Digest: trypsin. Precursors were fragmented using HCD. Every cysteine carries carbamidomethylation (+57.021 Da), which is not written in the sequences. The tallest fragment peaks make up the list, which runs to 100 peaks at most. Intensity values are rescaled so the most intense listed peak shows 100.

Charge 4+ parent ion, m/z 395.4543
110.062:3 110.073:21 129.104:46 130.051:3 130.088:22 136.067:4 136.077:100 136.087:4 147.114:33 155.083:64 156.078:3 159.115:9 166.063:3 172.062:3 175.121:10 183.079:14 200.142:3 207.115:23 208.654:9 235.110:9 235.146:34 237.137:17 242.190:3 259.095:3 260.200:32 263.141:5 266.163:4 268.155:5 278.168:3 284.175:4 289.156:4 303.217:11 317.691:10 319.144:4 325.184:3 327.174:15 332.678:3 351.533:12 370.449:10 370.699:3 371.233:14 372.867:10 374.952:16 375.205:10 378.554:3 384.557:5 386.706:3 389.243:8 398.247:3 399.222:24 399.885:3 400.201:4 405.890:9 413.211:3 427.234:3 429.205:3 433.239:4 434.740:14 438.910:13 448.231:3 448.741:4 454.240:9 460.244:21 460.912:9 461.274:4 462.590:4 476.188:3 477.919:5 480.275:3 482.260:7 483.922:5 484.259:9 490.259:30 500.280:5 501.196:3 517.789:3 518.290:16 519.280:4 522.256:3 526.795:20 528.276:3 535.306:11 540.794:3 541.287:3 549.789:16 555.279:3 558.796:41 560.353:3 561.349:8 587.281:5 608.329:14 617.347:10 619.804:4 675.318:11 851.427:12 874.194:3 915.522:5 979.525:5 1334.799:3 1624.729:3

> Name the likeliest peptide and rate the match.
{"EAYVHKSVM(ox)EELK": 0.99}

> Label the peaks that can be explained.
136.08: imm(Y); 129.10: y1-H2O; 558.80: y9++; 235.15: int. YV-CO; 147.11: y1; 260.20: y2; 490.26: y8++; 207.12: int. AY-CO; 130.09: y1-NH3; 110.07: imm(H); 460.24: y11+++; 526.80: y9-CH4SO++; 237.14: int. VH; 549.79: y9-H2O++; 518.29: y4; 183.08: b2-H2O; 371.23: y3-H2O; 608.33: y10++; 851.43: y7; 372.87: y9+++; 235.11: int. AY; 405.89: y10+++; 484.26: y12+++ M+1; 389.24: y3; 263.14: int. YV; 483.92: y12+++; 979.53: y8; 500.28: y4-H2O; 915.52: y8-CH4SO; 448.74: b8-H2O++; 400.20: int. YVH; 266.16: int. HK; 522.26: b9-H2O++; 242.19: y2-H2O; 259.10: int. EE

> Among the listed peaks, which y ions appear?
y1, y2, y3, y4, y7, y8, y9, y10, y11 and y12.

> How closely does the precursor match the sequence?
The theoretical value, m/z 395.4513, yields a relative error of +7.7 ppm.

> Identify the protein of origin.
Protein mago nashi homolog 2 (MAGOHB, Q96A72), residues 51 to 63 (other genes whose proteins hold it: 1).

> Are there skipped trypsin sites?
The count is 1, after K6.